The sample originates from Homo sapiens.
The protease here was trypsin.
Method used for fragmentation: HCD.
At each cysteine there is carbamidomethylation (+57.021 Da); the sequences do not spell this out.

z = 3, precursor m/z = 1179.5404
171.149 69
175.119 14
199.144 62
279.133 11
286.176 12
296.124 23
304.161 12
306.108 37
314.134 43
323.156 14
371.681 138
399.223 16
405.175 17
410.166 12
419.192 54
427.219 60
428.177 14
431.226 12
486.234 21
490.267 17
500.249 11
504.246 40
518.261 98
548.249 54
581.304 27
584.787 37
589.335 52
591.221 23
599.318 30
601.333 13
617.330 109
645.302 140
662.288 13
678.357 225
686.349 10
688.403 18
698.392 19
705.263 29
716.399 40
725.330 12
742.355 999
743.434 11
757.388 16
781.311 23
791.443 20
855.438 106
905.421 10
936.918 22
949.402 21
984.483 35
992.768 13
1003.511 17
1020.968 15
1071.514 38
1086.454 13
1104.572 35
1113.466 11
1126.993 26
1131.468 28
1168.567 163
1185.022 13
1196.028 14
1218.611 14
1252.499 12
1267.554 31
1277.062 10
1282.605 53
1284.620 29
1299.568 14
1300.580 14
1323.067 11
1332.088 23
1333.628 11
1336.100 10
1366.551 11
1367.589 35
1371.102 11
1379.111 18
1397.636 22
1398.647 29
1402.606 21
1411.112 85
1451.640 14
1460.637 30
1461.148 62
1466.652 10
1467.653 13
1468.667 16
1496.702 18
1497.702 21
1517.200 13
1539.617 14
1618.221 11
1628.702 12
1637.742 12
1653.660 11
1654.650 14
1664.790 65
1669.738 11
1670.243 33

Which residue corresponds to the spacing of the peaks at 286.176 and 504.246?
The observed gap, 218.070, agrees with the residue mass of tryptophan (W) with dioxidation, 218.069.

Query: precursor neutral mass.
From (m/z − 1.00728) × 3 we get 3535.599 Da.

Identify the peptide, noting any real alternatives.
VVSW(diox)LVSAEGSHPDPAPFCADNPSELPPPM(ox)ER, probability 0.85

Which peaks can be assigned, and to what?
175.119 is y1 | 304.161 is y2 | 548.249 is y4 | 645.302 is y5 | 323.156 is y5^2+ | 742.355 is y6 | 371.681 is y6^2+ | 855.438 is y7 | 984.483 is y8 | 1071.514 is y9 | 1168.567 is y10 | 584.787 is y10^2+ | 1282.605 is y11 | 1397.636 is y12 | 1468.667 is y13 | 1628.702 is y14 | 936.918 is y16^2+ | 1020.968 is y18^2+ | 1126.993 is y20^2+ | 1267.554 is y23^2+ | 1332.088 is y24^2+ | 1367.589 is y25^2+ | 1411.112 is y26^2+ | 1460.637 is y27^2+ | 1517.200 is y28^2+ | 1669.738 is y30^2+ | 199.144 is b2 | 286.176 is b3 | 504.246 is b4 | 617.330 is b5 | 716.399 is b6 | 1003.511 is b9 | 1284.620 is b12 | 1496.702 is b14 | 1664.790 is b16 | 1185.022 is b22^2+ | 1277.062 is b24^2+ | 581.304 is y5-64 | 678.357 is y6-64 | 725.330 is y6-17 | 791.443 is y7-64 | 1104.572 is y10-64 | 1218.611 is y11-64 | 1451.640 is y13-17 | 1323.067 is y24-18^2+ | 1379.111 is y26-64^2+ | 1402.606 is y26-17^2+ | 1637.742 is y30-64^2+ | 486.234 is b4-18 | 599.318 is b5-18 | 698.392 is b6-18 | 171.149 is a2 | 589.335 is a5 | 688.403 is a6 | 296.124 is int. PSE-18 | 306.108 is int. SW(diox) | 314.134 is int. PSE | 405.175 is int. VSW(diox) | 419.192 is int. SW(diox)L | 427.219 is int. PSEL | 428.177 is int. NPSE | 431.226 is int. W(diox)LV | 518.261 is int. VSW(diox)L | 591.221 is int. PFCAD | 705.263 is int. PFCADN | 1398.647 is y12 M+1 | 1461.148 is y27^2+ M+1 | 1497.702 is b14 M+1 | 1670.243 is y30^2+ M+1

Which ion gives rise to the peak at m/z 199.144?
It is b2 at m/z 199.144: the first 2 residues (VV), charge 1+.

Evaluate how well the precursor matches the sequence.
Calculation gives m/z 1179.5414, hence an error of -0.9 ppm.

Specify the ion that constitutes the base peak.
The signal at m/z 742.355 corresponds to y6, namely the last 6 residues (PPPMER), charge 1+.

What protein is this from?
Segment polarity protein dishevelled homolog DVL-3 (DVL3, Q92997), residues 74 to 105.